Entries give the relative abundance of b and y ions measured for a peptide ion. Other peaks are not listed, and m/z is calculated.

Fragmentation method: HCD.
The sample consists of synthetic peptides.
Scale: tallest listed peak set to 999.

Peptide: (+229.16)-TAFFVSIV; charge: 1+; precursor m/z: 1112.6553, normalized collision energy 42
```text
331.218=649 "b1"
402.255=999 "b2"
549.323=799 "b3"
696.392=280 "b4"
795.460=60 "b5"
882.492=20 "b6"
```

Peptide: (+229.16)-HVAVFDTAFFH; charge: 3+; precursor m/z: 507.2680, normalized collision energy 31
```text
156.077=999 "y1"
184.118=30 "b1++"
233.652=250 "b2++"
269.171=470 "b3++"
303.145=270 "y2"
318.705=140 "b4++"
367.229=480 "b1"
449.753=60 "b6++"
466.298=290 "b2"
500.277=20 "b7++"
521.251=90 "y4"
537.335=689 "b3"
622.298=140 "y5"
636.403=280 "b4"
737.325=140 "y6"
783.471=20 "b5"
884.394=100 "y7"
898.498=10 "b6"
983.462=20 "y8"
```

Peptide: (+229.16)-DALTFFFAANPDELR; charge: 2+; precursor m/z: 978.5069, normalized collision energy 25
```text
175.119=300 "y1"
288.203=519 "y2"
345.197=549 "b1"
416.234=370 "b2"
417.246=999 "y3"
529.318=889 "b3"
629.325=420 "y5"
630.366=579 "b4"
743.368=310 "y6"
777.434=539 "b5"
814.405=330 "y7"
885.442=430 "y8"
924.503=420 "b6"
1032.511=470 "y9"
1071.571=380 "b7"
1142.608=220 "b8"
1179.579=260 "y10"
1213.646=220 "b9"
1326.648=240 "y11"
1327.688=300 "b10"
1427.695=260 "y12"
1540.779=160 "y13"
1611.817=60 "y14"
```

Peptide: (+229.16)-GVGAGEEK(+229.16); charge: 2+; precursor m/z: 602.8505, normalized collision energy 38
```text
287.192=350 "b1"
376.276=999 "y1"
386.260=380 "b2"
443.282=260 "b3"
505.318=519 "y2"
514.319=260 "b4"
691.382=340 "y4"
700.383=280 "b6"
762.419=150 "y5"
819.441=639 "y6"
829.425=250 "b7"
918.509=170 "y7"
```

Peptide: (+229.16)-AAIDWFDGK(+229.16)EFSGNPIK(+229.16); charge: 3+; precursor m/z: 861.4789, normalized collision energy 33
```text
301.207=250 "b1"
372.244=280 "b2"
376.276=749 "y1"
485.328=200 "b3"
489.360=320 "y2"
586.413=539 "y3"
600.355=779 "b4"
700.456=60 "y4"
731.908=70 "b9++"
757.477=170 "y5"
767.953=999 "y10++"
786.435=120 "b5"
796.430=230 "b10++"
825.467=110 "y11++"
844.509=70 "y6"
869.964=150 "b11++"
899.001=60 "y12++"
913.480=130 "b12++"
933.503=50 "b6"
991.577=180 "y7"
992.041=370 "y13++"
999.012=470 "b14++"
1048.530=410 "b7"
1049.554=320 "y14++"
1106.096=40 "y15++"
1120.620=70 "y8"
```

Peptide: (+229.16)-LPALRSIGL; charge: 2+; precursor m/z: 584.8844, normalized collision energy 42
```text
132.102=80 "y1"
189.123=130 "y2"
302.207=10 "y3"
343.254=889 "b1"
390.768=210 "b5++"
413.761=20 "y8++"
434.284=80 "b6++"
440.307=40 "b2"
490.826=20 "b7++"
511.344=460 "b3"
519.337=40 "b8++"
545.341=70 "y5"
624.428=180 "b4"
658.425=50 "y6"
729.462=70 "y7"
826.515=999 "y8"
```

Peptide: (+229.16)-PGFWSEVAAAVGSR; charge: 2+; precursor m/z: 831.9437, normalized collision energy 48
```text
175.119=999 "y1"
262.151=80 "y2"
319.172=160 "y3"
384.244=450 "b2"
418.241=170 "y4"
489.278=110 "y5"
531.313=330 "b3"
560.315=100 "y6"
631.352=120 "y7"
717.392=250 "b4"
730.421=140 "y8"
804.424=140 "b5"
859.463=40 "y9"
933.467=509 "b6"
946.495=100 "y10"
1032.535=110 "b7"
1103.572=80 "b8"
```

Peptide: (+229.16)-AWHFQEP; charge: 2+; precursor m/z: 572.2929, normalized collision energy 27
```text
116.071=40 "y1"
245.113=10 "y2"
301.207=10 "b1"
373.172=10 "y3"
386.211=100 "b4++"
450.240=440 "b5++"
487.287=40 "b2"
514.761=999 "b6++"
624.346=150 "b3"
771.414=110 "b4"
899.473=60 "b5"
1028.515=10 "b6"
```

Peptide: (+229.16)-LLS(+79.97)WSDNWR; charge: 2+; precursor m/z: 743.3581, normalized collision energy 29
```text
175.119=330 "y1"
343.254=589 "b1"
361.198=100 "y2"
456.338=420 "b2"
475.241=999 "y3"
590.268=140 "y4"
863.379=669 "y6"
1011.475=170 "b6"
```

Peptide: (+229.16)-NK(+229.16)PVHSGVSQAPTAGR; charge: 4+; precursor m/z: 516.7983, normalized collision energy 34
```text
175.119=100 "y1"
251.143=330 "y5++"
303.178=70 "y3"
345.555=140 "b5+++"
374.566=160 "b6+++"
393.573=360 "b7+++"
404.225=170 "y4"
426.596=260 "b8+++"
449.300=360 "b4++"
455.607=270 "b9+++"
498.293=240 "b10+++"
501.278=999 "y5"
517.829=330 "b5++"
521.972=150 "b11+++"
561.345=70 "b6++"
572.315=340 "y6"
589.856=240 "b7++"
639.390=230 "b8++"
682.906=150 "b9++"
700.374=120 "y7"
746.935=80 "b10++"
782.454=110 "b11++"
787.406=230 "y8"
```

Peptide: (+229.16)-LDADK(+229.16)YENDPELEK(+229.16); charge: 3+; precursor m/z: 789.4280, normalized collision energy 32
```text
343.254=59 "b1"
376.276=235 "y1"
422.753=24 "y5++"
458.281=200 "b2"
501.305=24 "b5++"
505.318=82 "y2"
529.318=24 "b3"
582.837=47 "b6++"
618.402=118 "y3"
644.345=165 "b4"
647.358=71 "b7++"
704.380=59 "b8++"
747.445=35 "y4"
761.893=999 "b9++"
844.498=764 "y5"
861.969=106 "y10++"
874.941=71 "b11++"
955.001=71 "y12++"
996.004=35 "b13++"
1012.515=35 "y13++"
1522.779=47 "b9"
```

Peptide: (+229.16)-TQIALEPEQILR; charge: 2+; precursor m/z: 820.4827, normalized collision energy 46
```text
175.119=819 "y1"
288.203=150 "y2"
331.218=609 "b1"
401.287=80 "y3"
459.276=999 "b2"
529.346=260 "y4"
572.361=629 "b3"
643.398=879 "b4"
658.388=30 "y5"
755.441=529 "y6"
756.482=400 "b5"
884.484=50 "y7"
885.524=320 "b6"
997.568=40 "y8"
1068.605=70 "y9"
1111.620=30 "b8"
1181.689=30 "y10"
1309.747=20 "y11"
```

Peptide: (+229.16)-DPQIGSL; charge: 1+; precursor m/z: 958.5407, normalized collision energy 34
```text
219.134=20 "y2"
345.197=999 "b1"
389.239=30 "y4"
442.250=80 "b2"
517.298=10 "y5"
570.308=589 "b3"
614.351=190 "y6"
683.393=260 "b4"
740.414=130 "b5"
827.446=130 "b6"
```

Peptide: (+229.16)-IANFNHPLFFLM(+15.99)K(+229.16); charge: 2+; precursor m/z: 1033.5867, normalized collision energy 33
```text
343.254=466 "b1"
376.276=533 "y1"
414.291=333 "b2"
523.311=133 "y2"
528.334=400 "b3"
636.395=67 "y3"
642.359=67 "b9++"
675.403=333 "b4"
772.435=67 "b11++"
783.464=133 "y4"
789.446=799 "b5"
862.463=133 "y12++"
926.505=999 "b6"
930.532=67 "y5"
1136.641=67 "b8"
1140.669=533 "y7"
1277.728=67 "y8"
1283.710=67 "b9"
1430.778=67 "b10"
```